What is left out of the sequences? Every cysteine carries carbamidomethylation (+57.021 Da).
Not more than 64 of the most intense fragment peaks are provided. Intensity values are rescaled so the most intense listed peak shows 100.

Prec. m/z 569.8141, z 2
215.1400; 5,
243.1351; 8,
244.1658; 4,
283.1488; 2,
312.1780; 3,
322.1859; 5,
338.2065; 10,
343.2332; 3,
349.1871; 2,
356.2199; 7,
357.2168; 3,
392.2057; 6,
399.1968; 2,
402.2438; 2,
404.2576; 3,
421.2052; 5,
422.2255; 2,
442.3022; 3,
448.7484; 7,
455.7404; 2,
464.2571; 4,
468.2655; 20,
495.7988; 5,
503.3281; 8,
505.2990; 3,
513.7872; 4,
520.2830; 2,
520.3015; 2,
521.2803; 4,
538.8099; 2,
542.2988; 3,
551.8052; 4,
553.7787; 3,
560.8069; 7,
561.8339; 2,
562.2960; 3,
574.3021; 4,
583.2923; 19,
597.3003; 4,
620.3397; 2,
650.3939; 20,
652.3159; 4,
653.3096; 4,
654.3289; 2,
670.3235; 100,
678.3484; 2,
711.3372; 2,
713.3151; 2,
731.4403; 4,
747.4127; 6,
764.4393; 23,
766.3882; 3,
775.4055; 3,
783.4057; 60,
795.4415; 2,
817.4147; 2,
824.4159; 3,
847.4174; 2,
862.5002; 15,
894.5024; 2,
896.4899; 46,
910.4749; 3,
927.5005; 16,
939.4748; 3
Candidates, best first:
* EILLSDGVHR (secure)
Modifications: none
Theoretical neutral mass: 1137.6142 Da
Share of listed intensity explained: 59%
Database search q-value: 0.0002
Neutral mass: 1137.614 Da
Order not fixed by the main ion series: E1-I2, G7-V8, H9-R10
Ions assigned: 670.3235: y6 | 783.4057: y7 | 896.4899: y8 | 468.2655: y4 | 583.2923: y5 | 338.2065: b3-H2O | 243.1351: b2 | 356.2199: b3 | 448.7484: y8(2+) | 560.8069: p-H2O(2+) | 392.2057: y7(2+) | 215.1400: a2 | 652.3159: y6-H2O | 766.3882: y7-NH3 | 312.1780: y2 | 283.1488: y5-H2O(2+)
Another precursor seems to contribute: GGVYNFVTKR/2 at m/z 570.81, with 404.2576: y3 | 503.3281: y4 | 650.3939: y5 | 764.4393: y6 | 927.5005: y7

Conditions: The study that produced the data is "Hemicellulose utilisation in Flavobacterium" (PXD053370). Taxon: Flavobacterium sp. F52. Sample details: material: whole cells; medium: minimal A medium with glucose. Digestion enzyme: trypsin. Data were collected on Orbitrap Fusion.